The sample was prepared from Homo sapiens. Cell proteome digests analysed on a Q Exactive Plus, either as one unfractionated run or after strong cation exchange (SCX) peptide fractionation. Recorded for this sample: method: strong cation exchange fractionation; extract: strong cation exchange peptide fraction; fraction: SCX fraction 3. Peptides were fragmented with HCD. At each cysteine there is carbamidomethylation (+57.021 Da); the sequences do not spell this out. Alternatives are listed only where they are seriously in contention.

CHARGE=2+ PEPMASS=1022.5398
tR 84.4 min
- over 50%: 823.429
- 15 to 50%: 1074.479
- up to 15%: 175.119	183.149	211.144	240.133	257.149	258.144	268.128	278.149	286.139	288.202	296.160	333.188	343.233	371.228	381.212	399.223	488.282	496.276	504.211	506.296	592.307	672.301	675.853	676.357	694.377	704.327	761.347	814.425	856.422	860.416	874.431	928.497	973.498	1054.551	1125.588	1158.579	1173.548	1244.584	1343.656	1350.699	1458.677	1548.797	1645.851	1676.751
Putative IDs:
  STPIPPTPQAPSPAVDAEIR, 99%
PTMs: none
Molecular formula: C90H146N24O30
Precursor mass error: +0.7 ppm
Bond coverage: 10 of 19
Protein: Nestin (NES, P48681)
Residues: 387-406
Taxon: Homo sapiens
Measured neutral mass: 2043.065 Da
Fragment ions:
y1 +R: 175.119
y2 +I: 288.202
y4 +AE: 488.282
y10: 1054.551
y11 +A: 1125.588
y13 +PQ: 1350.699
y13^2: 675.853
y15 +PT: 1548.797
y16 +P: 1645.851
y16^2: 823.429
y18^2 +PI: 928.497
b3 +STP: 286.139
b4 +I: 399.223
b5 +P: 496.276
b7 +PT: 694.377
y16-18^2: 814.425
b3-18: 268.128
b4-18: 381.212
b10-17: 973.498
a3: 258.144
a4: 371.228
PI-28 internal: 183.149
PI internal: 211.144
PPT-18 internal: 278.149
PPT internal: 296.160
PIPPT internal: 506.296
PPTPQA internal: 592.307
y13^2 13C: 676.357